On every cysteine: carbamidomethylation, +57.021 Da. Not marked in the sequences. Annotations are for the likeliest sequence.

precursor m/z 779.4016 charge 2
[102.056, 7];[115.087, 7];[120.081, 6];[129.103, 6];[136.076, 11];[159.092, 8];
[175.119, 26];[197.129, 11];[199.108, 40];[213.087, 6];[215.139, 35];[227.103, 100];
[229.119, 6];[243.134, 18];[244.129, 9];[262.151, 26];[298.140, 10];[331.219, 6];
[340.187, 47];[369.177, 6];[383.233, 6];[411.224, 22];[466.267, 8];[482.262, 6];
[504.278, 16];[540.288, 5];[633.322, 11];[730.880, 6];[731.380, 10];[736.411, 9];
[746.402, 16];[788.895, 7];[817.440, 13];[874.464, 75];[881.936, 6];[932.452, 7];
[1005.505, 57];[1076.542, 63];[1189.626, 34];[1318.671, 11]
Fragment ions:
- 102.056: immonium E
- 115.087: a2
- 175.119: y1
- 199.108: int(PE-CO)
- 215.139: int(EL-CO)
- 227.103: int(PE)
- 243.134: int(EL)
- 262.151: y2
- 298.140: int(APE)
- 340.187: int(PEL)
- 369.177: b4
- 411.224: int(APEL)
- 482.262: b5
- 504.278: y4
- 633.322: y5
- 746.402: y6
- 817.440: y7
- 874.464: y8
- 1005.505: y9
- 1076.542: y10
- 1189.626: y11
- 1318.671: y12
Peptide candidates: {"AAPELAMGALELESR": "99%"}
Elemental formula: C66H112N18O23S
Monoisotopic mass: 1556.7868 Da
Share of listed intensity explained: 83%
Source protein: Sulfhydryl oxidase 1 (QSOX1, O00391)
Protein's organism: Homo sapiens
Residues whose order the peaks leave open: A1-P3, L12-E13

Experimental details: The sample was obtained from Homo sapiens. Supernatant proteins of IL-1beta-stimulated fibroblasts digested for bottom-up data-dependent LC-MS/MS on a Q Exactive Orbitrap; MaxQuant label-free quantification. Sample details: material: cell culture supernatant; extract: secreted protein fraction; treatment: interleukin 1-beta; method: data-dependent LC-MS/MS, Q Exactive, label-free. The method of fragmentation was HCD.